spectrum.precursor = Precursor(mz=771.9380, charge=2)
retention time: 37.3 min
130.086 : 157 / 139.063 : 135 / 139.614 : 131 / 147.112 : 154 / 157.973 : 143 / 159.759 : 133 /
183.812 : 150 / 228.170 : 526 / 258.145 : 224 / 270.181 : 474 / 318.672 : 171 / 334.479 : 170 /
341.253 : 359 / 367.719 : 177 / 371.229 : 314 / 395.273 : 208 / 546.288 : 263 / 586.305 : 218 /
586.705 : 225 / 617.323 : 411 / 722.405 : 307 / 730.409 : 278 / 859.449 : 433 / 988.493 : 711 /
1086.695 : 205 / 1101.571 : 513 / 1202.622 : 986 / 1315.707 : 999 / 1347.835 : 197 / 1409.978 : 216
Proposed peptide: VKLTLEEIANGVEK (99%)
Modifications: none
Molecular formula: C68H119N17O23
Theoretical neutral mass: 1541.8665 Da
Precursor mass error: -3.3 ppm
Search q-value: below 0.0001
Source protein: Chaperone protein DnaJ (dnaJ, A5F9S3)
Location: 124-137
Peak annotations:
ion	m/z
y1	147.112
y5	546.288
y6	617.323
y7	730.409
y8	859.449
y9	988.493
y10	1101.571
y11	1202.622
y12	1315.707
y13++	722.405
b2	228.170
b3	341.253
y1-NH3	130.086
y2-H2O	258.145

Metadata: The sample originates from Flavobacterium johnsoniae UW101. The sample: strain: UW101; extract: SDS-PAGE gel bands, trypsin digest. Digestion of the proteins employed trypsin. Run on Orbitrap Fusion Lumos.